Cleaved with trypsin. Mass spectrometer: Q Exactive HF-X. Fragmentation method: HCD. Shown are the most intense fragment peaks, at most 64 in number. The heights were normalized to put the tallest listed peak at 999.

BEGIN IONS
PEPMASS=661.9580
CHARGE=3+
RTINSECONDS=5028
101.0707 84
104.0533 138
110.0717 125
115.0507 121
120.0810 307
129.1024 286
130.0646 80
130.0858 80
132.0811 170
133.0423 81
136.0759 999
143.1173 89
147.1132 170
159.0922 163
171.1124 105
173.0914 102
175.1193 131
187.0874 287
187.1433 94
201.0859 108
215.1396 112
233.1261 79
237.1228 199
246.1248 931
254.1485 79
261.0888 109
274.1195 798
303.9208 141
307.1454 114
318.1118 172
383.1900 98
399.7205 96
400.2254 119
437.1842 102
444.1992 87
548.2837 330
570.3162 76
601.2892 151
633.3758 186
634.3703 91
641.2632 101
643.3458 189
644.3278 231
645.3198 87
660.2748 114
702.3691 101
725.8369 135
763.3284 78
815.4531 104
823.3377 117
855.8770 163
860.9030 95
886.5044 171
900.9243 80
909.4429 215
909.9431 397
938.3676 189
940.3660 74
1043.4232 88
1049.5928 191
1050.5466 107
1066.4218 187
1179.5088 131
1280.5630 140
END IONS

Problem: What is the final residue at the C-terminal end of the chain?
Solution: K (lysine).

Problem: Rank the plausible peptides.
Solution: {"SWMEGLTLQDYSEHC(cam)K": "99%"}

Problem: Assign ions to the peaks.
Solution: 147.1132 [y1 +K], 307.1454 [y2 +C(cam)], 444.1992 [y3 +H], 660.2748 [y5 +SE], 823.3377 [y6 +Y], 938.3676 [y7 +D], 1066.4218 [y8 +Q], 1179.5088 [y9 +L], 1280.5630 [y10 +T], 725.8369 [y12(2+) +GL], 855.8770 [y14(2+) +ME], 274.1195 [b2 +SW], 129.1024 [y1-H2O], 130.0858 [y1-NH3], 246.1248 [a2], 143.1173 [int(GL-CO)], 171.1124 [int(GL)], 187.1433 [int(LT-CO)], 215.1396 [int(LT)], 261.0888 [int(ME)], 318.1118 [int(MEG)], 101.0707 [imm Q], 104.0533 [imm M], 110.0717 [imm H], 133.0423 [imm C(cam)], 136.0759 [imm Y], 159.0922 [imm W]

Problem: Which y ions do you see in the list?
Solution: y1, y2, y3, y5, y6, y7, y8, y9, y10, y12 and y14.

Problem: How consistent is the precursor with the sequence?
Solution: The calculated m/z comes out at 661.9574, for an error of +1.0 ppm.

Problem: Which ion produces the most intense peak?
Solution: The signal at m/z 136.0759 is annotated imm Y: the immonium ion of tyrosine.